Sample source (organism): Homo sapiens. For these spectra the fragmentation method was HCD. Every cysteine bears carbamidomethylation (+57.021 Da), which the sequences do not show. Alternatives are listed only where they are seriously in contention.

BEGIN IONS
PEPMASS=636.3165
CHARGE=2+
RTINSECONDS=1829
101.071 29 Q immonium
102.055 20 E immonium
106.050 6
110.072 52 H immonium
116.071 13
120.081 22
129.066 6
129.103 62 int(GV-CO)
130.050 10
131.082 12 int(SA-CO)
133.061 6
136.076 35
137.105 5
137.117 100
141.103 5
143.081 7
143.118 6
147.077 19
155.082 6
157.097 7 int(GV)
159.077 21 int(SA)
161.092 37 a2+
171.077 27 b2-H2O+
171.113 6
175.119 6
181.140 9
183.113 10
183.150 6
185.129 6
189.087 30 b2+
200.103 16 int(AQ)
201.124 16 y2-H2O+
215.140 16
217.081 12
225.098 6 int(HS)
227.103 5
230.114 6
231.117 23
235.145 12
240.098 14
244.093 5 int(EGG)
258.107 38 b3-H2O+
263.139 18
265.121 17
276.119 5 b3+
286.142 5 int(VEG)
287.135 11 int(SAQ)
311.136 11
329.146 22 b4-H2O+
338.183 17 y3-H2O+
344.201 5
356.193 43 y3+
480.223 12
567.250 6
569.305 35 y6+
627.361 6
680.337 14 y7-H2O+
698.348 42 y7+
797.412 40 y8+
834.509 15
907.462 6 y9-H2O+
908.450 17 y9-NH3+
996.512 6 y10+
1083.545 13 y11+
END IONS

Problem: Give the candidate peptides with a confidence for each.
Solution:
* TSSAQVEGGVHSL 99%

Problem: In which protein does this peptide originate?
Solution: Inosine-5'-monophosphate dehydrogenase 2 (IMPDH2, P12268), residues 494 to 506.

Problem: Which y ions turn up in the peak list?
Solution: y3, y6, y7, y8, y10 and y11.

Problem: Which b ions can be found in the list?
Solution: b2 and b3.